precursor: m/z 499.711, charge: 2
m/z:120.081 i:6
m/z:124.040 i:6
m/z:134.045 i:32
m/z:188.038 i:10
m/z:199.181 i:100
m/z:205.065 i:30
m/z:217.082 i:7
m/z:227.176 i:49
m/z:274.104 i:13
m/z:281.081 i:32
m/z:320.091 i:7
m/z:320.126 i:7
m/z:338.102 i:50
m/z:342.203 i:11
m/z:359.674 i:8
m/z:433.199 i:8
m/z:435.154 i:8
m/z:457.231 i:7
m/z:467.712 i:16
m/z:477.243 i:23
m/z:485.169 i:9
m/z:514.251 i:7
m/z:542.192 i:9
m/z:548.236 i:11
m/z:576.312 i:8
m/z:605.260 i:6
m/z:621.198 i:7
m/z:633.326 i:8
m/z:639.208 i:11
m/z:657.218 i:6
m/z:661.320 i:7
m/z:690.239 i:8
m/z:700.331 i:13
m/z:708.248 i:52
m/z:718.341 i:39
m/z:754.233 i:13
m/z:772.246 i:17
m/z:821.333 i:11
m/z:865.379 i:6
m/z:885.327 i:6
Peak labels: {"120.081": "imm. F", "134.045": "y1", "199.181": "a2", "205.065": "internal GM[Oxidation]", "217.082": "y2-CH4SO", "227.176": "b2", "274.104": "y3-CH4SO", "281.081": "y2", "320.091": "y3-H2O", "320.126": "internal DGF", "338.102": "y3", "342.203": "b3", "435.154": "internal DDGF", "457.231": "b4", "467.712": "parent-CH4SO²⁺", "485.169": "y4", "514.251": "b5", "542.192": "y5", "633.326": "a6", "639.208": "y6-H2O", "657.218": "y6", "661.320": "b6", "700.331": "b7-H2O", "708.248": "y7-CH4SO", "718.341": "b7", "754.233": "y7-H2O", "772.246": "y7", "821.333": "y8-CH4SO", "865.379": "b8", "885.327": "y8"}
Sequence: LLDDGFGM[Oxidation]D
ID confidence: almost certain
Next best: none close
PTMs: oxidation on M8
Formula: C42H63N9O17S
Intensity explained: 86%
Backbone bonds with an ion: 8 of 8
Source protein: Heat shock protein beta-8 (HSPB8, Q9UJY1)
Residues: 30-38
Measured neutral mass: 997.407 Da

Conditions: The sample analysed here came from Homo sapiens. The experiment used HCD for fragmentation.